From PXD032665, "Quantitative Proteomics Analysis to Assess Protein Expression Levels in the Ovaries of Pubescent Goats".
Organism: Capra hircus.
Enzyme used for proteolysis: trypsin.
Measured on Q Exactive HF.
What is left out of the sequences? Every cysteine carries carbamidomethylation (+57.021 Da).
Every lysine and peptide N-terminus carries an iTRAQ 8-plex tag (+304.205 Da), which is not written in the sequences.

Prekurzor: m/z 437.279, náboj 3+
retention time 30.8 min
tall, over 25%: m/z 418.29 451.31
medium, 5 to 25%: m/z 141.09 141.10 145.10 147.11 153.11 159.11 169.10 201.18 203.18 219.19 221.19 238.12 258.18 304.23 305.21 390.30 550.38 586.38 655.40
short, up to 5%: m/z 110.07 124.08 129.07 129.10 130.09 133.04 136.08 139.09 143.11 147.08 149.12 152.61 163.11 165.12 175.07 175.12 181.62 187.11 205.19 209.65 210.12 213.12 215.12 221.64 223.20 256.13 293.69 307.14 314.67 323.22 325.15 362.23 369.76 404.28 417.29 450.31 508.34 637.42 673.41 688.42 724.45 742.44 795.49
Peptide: LPASSVK [0.80]; alternatively IPASSVK [0.20]
Precursor neutral mass: 1308.815 Da
What each peak is (top candidate): int SS-CO = 147.08 | int PA = 169.10 | int SS = 175.07 | int SV = 187.11 | int PAS-H2O = 238.12 | int PAS = 256.13 | tag ion = 305.21 | a1 = 390.30 | b1 = 418.29 | y1 = 451.31 | y2 = 550.38 | b3 = 586.38 | y3 = 637.42 | b4-H2O = 655.40 | b4 = 673.41 | y4 = 724.45 | b5-H2O = 742.44 | y5 = 795.49